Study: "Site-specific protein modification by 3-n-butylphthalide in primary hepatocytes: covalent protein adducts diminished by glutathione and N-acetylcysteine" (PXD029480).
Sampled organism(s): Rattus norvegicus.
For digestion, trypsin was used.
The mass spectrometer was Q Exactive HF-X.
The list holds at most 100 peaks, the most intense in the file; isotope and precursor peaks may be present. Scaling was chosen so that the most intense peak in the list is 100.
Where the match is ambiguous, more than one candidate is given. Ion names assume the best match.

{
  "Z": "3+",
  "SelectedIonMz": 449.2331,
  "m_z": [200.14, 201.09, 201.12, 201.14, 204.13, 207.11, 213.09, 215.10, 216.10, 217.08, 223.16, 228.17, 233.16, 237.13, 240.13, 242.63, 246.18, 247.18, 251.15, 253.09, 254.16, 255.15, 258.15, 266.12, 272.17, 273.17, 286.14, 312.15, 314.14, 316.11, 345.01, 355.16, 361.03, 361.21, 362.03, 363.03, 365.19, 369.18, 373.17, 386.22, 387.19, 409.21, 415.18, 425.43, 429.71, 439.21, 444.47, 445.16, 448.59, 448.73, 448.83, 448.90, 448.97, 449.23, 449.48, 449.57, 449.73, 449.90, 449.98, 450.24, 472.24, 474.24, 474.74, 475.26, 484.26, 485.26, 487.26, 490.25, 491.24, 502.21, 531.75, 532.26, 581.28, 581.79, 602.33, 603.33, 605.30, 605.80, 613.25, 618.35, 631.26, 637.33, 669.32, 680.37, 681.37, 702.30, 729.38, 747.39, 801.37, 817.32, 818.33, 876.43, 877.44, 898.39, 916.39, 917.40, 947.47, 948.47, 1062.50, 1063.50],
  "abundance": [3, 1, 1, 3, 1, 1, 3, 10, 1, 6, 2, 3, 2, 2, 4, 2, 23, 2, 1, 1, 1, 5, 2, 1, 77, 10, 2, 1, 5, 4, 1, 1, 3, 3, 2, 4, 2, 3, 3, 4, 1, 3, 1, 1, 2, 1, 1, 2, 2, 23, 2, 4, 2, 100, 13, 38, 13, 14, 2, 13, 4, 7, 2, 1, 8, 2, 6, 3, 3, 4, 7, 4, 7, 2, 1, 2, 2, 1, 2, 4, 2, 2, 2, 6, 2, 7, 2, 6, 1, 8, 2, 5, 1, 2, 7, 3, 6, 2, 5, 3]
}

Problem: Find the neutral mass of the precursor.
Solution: The value is 1344.677 Da, the product of (m/z − 1.00728) and 3.

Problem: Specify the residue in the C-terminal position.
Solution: Lysine, i.e. K.

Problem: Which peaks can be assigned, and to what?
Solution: 246.18 is y2; 361.21 is y3; 490.25 is y4; 618.35 is y5; 747.39 is y6; 876.43 is y7; 947.47 is y8; 474.24 is y8²⁺; 1062.50 is y9; 531.75 is y9²⁺; 581.28 is y10²⁺; 228.17 is y2-H2O; 472.24 is y4-H2O; 729.38 is y6-H2O; 365.19 is y6-H2O²⁺; 429.71 is y7-H2O²⁺; 286.14 is int. VDA; 355.16 is int. KED-H2O; 369.18 is int. EEK-H2O; 373.17 is int. KED; 387.19 is int. EEK; 415.18 is int. VDAE; 445.16 is int. DAEE; 474.74 is y8²⁺ M+1; 877.44 is y7 M+1; 948.47 is y8 M+1; 1063.50 is y9 M+1

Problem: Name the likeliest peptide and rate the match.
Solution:
- ALVDAEEKEDVK, 0.99

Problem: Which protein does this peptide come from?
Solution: ATP synthase peripheral stalk subunit d, mitochondrial (Atp5pd, P31399), residues 88 to 99.

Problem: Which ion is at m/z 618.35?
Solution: It is y5 at m/z 618.35: the last 5 residues (KEDVK), charge 1+.

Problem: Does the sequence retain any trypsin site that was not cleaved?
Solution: Number missed: 1, directly after K8.

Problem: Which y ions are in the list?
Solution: y2, y3, y4, y5, y6, y7, y8, y9 and y10.